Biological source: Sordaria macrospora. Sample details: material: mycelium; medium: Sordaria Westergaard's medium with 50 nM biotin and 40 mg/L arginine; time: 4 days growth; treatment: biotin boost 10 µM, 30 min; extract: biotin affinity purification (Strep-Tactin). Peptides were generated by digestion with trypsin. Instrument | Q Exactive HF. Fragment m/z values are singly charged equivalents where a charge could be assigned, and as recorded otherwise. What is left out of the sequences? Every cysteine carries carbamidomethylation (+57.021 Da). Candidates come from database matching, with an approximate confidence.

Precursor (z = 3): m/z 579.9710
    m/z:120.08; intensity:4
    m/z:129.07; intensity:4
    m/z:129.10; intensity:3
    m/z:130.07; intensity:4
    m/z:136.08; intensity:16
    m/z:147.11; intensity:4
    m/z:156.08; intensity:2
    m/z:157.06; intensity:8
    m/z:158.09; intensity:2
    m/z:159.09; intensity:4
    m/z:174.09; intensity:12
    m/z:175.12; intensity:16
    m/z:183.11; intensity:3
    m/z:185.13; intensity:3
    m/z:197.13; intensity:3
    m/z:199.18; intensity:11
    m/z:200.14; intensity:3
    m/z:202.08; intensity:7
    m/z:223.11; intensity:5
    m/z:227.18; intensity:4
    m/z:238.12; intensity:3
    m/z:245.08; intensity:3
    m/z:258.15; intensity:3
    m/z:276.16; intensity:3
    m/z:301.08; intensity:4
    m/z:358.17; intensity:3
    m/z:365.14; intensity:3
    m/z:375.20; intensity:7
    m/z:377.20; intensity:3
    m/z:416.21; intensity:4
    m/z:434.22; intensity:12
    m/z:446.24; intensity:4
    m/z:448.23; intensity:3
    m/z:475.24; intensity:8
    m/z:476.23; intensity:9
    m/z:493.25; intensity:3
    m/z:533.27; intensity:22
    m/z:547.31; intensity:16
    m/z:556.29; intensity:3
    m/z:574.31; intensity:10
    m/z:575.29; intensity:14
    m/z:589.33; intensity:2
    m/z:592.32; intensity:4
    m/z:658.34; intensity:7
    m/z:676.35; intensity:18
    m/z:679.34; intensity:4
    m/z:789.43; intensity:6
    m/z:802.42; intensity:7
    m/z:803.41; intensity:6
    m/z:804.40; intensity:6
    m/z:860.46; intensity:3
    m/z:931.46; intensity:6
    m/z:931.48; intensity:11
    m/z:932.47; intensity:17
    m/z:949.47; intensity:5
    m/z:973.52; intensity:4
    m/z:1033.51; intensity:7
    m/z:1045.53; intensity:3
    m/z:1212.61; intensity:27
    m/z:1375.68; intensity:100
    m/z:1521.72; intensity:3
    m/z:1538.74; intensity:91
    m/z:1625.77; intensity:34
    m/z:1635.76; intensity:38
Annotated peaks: 147.11 = y1 +K, 276.16 = y2 +E, 377.20 = y3 +T, 434.22 = y4 +G, 547.31 = y5 +L, 676.35 = y6 +E, 789.43 = y7 +I, 1033.51 = y9 +DE, 493.25 = b4, 592.32 = b5 +V, 949.47 = b8 +IDE, 475.24 = b8 2+, 129.10 = y1-H2O, 258.15 = y2-H2O, 416.21 = y4-H2O, 658.34 = y6-H2O, 238.12 = b4-H2O 2+, 574.31 = b5-H2O, 575.29 = b5-NH3, 802.42 = b7-H2O, 803.41 = b7-NH3, 931.46 = b8-H2O, 1045.53 = b9-NH3, 200.14 = a2
Call: QVQHVIDEIELGTEK [very strong, 99%]
Modifications: none; Elemental formula: C75H124N20O27; Theoretical neutral mass: 1736.8945 Da; Mass error: -1.9 ppm; Matched intensity: 23%; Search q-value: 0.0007; Protein: Uncharacterized protein (SMACR_08935, A0A8S8ZPW9); Location: 492-506; Taxon: Sordaria macrospora; Measured neutral mass: 1736.891 Da